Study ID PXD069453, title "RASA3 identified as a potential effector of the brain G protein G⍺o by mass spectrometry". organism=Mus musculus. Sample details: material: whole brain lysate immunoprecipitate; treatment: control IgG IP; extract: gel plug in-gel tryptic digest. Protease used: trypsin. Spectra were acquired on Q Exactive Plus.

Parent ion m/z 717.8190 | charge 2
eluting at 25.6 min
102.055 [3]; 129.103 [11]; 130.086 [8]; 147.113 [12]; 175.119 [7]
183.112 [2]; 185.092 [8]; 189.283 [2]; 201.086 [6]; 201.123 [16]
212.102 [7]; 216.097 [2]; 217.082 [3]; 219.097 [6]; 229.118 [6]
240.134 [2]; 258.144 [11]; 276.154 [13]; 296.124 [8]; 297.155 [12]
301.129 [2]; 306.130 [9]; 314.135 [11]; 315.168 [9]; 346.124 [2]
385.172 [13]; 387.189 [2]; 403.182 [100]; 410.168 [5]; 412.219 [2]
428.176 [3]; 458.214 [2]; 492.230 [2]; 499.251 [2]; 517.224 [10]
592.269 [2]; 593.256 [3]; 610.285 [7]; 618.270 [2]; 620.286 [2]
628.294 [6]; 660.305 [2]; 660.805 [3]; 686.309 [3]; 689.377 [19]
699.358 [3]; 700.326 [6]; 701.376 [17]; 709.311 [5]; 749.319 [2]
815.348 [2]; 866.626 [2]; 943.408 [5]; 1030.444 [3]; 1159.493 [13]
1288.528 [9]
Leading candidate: DLQ[+0.9840]GRDEQSEEK
Assignment confidence: very likely
Monoisotopic mass: 1433.6270 Da
Bond coverage: 8 of 11
Protein: Myosin-9 (Myh9, Q8VDD5)
Measured neutral mass: 1433.623 Da
Fragment assignments: 102.055: imm E, 129.103: y1-H2O, 130.086: y1-NH3, 147.113: y1, 201.123: a2, 229.118: b2, 258.144: y2-H2O, 276.154: y2, 346.124: int SEE, 387.189: y3-H2O, 492.230: y4, 620.286: y5, 660.305: y11++, 660.805: y11++ M+1, 686.309: b6, 709.311: p-NH3++, 749.319: y6, 815.348: b7, 943.408: b8, 1030.444: b9, 1159.493: b10, 1288.528: b11